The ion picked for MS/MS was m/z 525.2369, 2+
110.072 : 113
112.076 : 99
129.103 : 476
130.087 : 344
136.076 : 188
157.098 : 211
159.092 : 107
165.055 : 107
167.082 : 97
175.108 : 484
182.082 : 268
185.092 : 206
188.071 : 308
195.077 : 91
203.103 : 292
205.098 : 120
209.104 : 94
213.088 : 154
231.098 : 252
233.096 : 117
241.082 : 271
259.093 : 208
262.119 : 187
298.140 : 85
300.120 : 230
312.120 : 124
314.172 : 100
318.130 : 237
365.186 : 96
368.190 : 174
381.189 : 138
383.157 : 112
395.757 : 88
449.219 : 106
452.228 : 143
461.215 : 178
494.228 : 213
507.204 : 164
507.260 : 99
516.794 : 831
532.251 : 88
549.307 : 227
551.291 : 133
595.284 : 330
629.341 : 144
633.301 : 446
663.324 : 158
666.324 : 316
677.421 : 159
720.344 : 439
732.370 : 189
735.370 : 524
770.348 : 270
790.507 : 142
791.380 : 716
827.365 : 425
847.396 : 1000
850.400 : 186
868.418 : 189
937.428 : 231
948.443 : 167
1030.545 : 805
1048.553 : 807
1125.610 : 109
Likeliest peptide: EEAGSRSAGW (prob. 0.99)
Elemental formula: C43H64N14O17
Calculated mass: 1048.4574 Da
Error: +1.8 ppm
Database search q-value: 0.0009
Source protein: Sesquipedalian-2 (PHETA2, Q6ICB4)
Residues: 186-195
Residues the ladder does not order: S5-A8
Matched peaks: 791.380 [y8]; 720.344 [y7]; 827.365 [b9-H2O]; 241.082 [b2-H2O]; 770.348 [b8-H2O]; 231.098 [a2]; 259.093 [b2]; 262.119 [y2]; 663.324 [y6]; 312.120 [b3-H2O]; 205.098 [y1]; 159.092 [imm(W)]

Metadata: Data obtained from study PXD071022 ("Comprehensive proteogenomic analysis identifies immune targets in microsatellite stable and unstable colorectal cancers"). Species sampled: Homo sapiens. The sample: material: primary tumor tissue (colon); clinical group: colorectal signet ring cell carcinoma; extract: HLA class I peptides (W6/32 immunoprecipitation). Protease: none. MS/MS acquired on Orbitrap Ascend.